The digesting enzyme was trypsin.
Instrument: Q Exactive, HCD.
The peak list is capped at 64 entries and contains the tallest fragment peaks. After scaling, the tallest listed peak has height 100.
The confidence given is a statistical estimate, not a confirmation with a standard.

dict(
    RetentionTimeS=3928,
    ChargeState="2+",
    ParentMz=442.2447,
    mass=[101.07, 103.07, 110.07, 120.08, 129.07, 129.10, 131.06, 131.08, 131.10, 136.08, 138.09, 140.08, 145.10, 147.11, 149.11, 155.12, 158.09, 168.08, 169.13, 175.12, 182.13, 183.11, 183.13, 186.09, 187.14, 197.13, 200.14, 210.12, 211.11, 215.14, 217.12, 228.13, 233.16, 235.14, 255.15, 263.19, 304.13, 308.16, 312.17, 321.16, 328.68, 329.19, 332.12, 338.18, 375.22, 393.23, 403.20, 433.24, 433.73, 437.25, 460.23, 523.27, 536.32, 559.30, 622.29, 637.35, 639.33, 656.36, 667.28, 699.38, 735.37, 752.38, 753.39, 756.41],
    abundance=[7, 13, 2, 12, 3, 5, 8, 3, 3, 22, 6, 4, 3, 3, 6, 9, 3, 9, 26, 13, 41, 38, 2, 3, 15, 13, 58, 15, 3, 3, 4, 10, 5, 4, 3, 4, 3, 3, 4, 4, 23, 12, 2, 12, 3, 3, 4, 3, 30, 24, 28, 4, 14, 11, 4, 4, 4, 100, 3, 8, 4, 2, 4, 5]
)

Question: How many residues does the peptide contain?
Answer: 8 residues in total.

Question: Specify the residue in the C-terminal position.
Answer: R = arginine.

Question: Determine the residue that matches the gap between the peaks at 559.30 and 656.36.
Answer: The interval measures 97.06 and matches proline (P), residue mass 97.05.

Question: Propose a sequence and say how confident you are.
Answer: QVPVMGPR
Match confidence: very strong, 99%

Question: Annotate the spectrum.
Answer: y(1) at 175.12; y(3) at 329.19; y(4) at 460.23; y(5) at 559.30; y(6) at 656.36; y(6)++ at 328.68; b(2) at 228.13; y(1)-NH3 at 158.09; y(2)-NH3 at 255.15; y(3)-NH3 at 312.17; y(6)-NH3 at 639.33; b(2)-H2O at 210.12; b(2)-NH3 at 211.11; b(3)-NH3 at 308.16; a(1) at 101.07; a(2) at 200.14; prec-H2O++ at 433.24; prec-NH3++ at 433.73; int(VP-CO) at 169.13; int(VP) at 197.13

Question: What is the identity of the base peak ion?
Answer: Peak at m/z 656.36, assigned y(6): the last 6 residues (PVMGPR), charge 1+.

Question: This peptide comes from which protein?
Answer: Uncharacterized protein (LOC112286609, A9SL09), residues 130 to 137.

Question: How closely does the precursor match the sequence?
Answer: The calculated m/z equals 442.2446; accordingly, the error equals +0.3 ppm.

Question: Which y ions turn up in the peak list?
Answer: y1, y3, y4, y5 and y6.